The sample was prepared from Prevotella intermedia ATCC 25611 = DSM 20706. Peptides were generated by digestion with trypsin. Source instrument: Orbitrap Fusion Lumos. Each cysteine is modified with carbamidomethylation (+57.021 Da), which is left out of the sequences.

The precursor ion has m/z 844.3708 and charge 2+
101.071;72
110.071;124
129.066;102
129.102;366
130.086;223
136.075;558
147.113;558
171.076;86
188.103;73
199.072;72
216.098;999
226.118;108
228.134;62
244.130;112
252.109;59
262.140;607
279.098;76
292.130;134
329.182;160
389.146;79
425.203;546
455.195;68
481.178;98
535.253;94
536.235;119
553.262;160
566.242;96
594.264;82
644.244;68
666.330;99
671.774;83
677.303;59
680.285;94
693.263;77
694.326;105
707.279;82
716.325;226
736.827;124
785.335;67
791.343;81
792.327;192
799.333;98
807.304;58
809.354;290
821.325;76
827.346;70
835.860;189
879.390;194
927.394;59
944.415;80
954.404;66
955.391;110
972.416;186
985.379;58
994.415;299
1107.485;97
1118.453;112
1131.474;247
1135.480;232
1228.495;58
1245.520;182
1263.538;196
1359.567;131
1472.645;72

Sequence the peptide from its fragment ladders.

Precursor m/z = 844.3708, charge = 2+, neutral mass = 1686.727 Da.

Take water plus a proton (19.018) as the start and read the y series from the C-terminus:
y1 147.113: +128.095 = K
y2 262.140: +115.027 = D
y3 425.203: +163.063 = Y
y4 553.262: +128.059 = Q
y5 716.325: +163.063 = Y
y6 879.390: +163.065 = Y
y7 994.415: +115.025 = D
y8 1131.474: +137.059 = H
y9 1245.520: +114.046 = N
y10 1359.567: +114.047 = N
y11 1472.645: +113.078 = L/I
Subtracting the last y ion from MH+: 215.09 = a gap that could be N + T, or Q + S

With a proton (1.007) as the starting point, the b ladder from the N-terminus reads:
b2 216.098: +215.091 = a gap that could be N + T, or Q + S
b3 329.182: +113.084 = L/I
b 694.326: +365.144 = an unassigned stretch
b 809.354: +115.028 = D
b 972.416: +163.062 = Y
b 1135.480: +163.064 = Y
b 1263.538: +128.058 = Q
Mass difference, last b ion to MH+ minus H2O: 406.19 = an unassigned stretch

Putting the steps together: [215.091 Da]LNNHDYYQYDK. This is not a full sequence. L is written for L/I.

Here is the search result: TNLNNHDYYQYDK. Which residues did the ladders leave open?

Gap 215.091 -> TN (215.091)
The whole peptide comes to 1686.727 Da, against 1686.727 measured.

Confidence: 99%
Annotation:
| m/z | ion |
|---|---|
| 147.113 | y1 |
| 262.140 | y2 |
| 425.203 | y3 |
| 553.262 | y4 |
| 716.325 | y5 |
| 879.390 | y6 |
| 994.415 | y7 |
| 1131.474 | y8 |
| 566.242 | y8++ |
| 1245.520 | y9 |
| 1359.567 | y10 |
| 680.285 | y10++ |
| 1472.645 | y11 |
| 736.827 | y11++ |
| 216.098 | b2 |
| 329.182 | b3 |
| 694.326 | b6 |
| 809.354 | b7 |
| 972.416 | b8 |
| 1135.480 | b9 |
| 1263.538 | b10 |
| 129.102 | y1-H2O |
| 130.086 | y1-NH3 |
| 244.130 | y2-H2O |
| 535.253 | y4-H2O |
| 536.235 | y4-NH3 |
| 1228.495 | y9-NH3 |
| 671.774 | y10-NH3++ |
| 785.335 | y12-NH3++ |
| 199.072 | b2-NH3 |
| 677.303 | b6-NH3 |
| 791.343 | b7-H2O |
| 792.327 | b7-NH3 |
| 954.404 | b8-H2O |
| 955.391 | b8-NH3 |
| 1118.453 | b9-NH3 |
| 188.103 | a2 |
| 666.330 | a6 |
| 1107.485 | a9 |
| 835.860 | p-NH3++ |
| 228.134 | int(NL) |
| 252.109 | int(NH) |
| 279.098 | int(DY) |
| 292.130 | int(YQ) |
| 455.195 | int(YYQ) |
| 481.178 | int(NNHD) |
| 101.071 | Q immonium |
| 110.071 | H immonium |
| 136.075 | Y immonium |